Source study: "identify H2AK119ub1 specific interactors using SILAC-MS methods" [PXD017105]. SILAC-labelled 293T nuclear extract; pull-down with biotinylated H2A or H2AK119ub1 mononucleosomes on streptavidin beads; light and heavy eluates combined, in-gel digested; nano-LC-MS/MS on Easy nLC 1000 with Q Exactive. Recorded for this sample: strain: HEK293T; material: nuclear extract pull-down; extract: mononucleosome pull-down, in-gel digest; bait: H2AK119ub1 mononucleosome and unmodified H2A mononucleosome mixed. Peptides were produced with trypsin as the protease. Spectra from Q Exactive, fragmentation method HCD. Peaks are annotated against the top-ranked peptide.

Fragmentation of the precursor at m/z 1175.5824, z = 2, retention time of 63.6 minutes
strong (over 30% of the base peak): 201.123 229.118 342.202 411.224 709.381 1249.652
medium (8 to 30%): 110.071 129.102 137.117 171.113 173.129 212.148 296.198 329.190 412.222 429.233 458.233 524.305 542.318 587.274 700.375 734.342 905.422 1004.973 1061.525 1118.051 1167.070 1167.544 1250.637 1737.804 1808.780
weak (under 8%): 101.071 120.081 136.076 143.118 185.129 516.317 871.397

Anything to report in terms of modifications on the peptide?
Yes. Mods: a heavy SILAC label on R12 and a heavy SILAC label on K20.

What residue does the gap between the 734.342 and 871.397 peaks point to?
The step is 137.055; histidine (H) has residue mass 137.059 and matches it.

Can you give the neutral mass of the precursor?
Using (m/z − 1.00728) × 2, the mass is 2349.150 Da.

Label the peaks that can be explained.
y3	329.190
y4	458.233
y5	587.274
y6	734.342
y7	871.397
y10	1249.652
y14	1737.804
y17²⁺	1004.973
y18²⁺	1061.525
y19²⁺	1118.051
b2	229.118
b3	342.202
b4	429.233
b5	542.318
y1-H2O	137.117
b4-H2O	411.224
b5-H2O	524.305
a2	201.123
prec-NH3²⁺	1167.070
internal IA	185.129
immonium H	110.071
immonium F	120.081

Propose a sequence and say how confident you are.
DIISIAEDEDLR[+10.0083]VHFEESSK[+8.0142] (prob. 99%)

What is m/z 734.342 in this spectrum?
Peak at m/z 734.342, assigned y6: the last 6 residues (FEESSK), charge 1+.